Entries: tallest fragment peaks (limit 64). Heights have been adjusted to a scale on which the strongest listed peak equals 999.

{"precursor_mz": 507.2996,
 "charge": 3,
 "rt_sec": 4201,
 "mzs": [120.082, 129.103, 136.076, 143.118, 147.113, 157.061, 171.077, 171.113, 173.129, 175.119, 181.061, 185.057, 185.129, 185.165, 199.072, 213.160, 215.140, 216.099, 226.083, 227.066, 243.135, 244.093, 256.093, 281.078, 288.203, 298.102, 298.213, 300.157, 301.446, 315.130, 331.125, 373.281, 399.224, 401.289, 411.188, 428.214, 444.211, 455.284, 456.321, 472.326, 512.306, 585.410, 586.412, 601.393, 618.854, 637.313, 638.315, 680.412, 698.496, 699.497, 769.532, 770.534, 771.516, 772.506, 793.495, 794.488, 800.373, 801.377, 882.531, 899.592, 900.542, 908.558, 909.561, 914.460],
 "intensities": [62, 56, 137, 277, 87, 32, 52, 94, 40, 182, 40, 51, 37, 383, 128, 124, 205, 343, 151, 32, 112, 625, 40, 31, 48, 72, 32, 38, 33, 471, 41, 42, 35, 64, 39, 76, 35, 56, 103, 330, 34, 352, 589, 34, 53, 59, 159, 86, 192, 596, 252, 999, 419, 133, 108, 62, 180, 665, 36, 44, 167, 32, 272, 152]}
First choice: GLLSENLLSHPLVK - 85%
Monoisotopic mass: 1518.8770 Da; Precursor error: -0.0 ppm; Intensity explained: 8%; Bond coverage: 6 of 13; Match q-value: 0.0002; Taxon: Danio rerio; Observed mass: 1518.877 Da
Ions assigned:
129.103,y1-H2O
143.118,a2
147.113,y1
171.113,b2
456.321,y4
618.854,y11^2+
680.412,y6
793.495,y7
Probable co-eluting peptide: NEALIALLR/2 at m/z 506.81, with y1 175.119, b2 244.093, y2 288.203, b3 315.130, y3 401.289, b4 428.214, y4 472.326, y5 585.410, y6 698.496, y7 769.532

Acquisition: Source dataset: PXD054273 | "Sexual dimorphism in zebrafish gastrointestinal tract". The sample was prepared from Danio rerio. Conditions of this sample: material: gastrointestinal tract. The peptides come from proteins digested with trypsin. Which instrument and fragmentation? Q Exactive HF and HCD.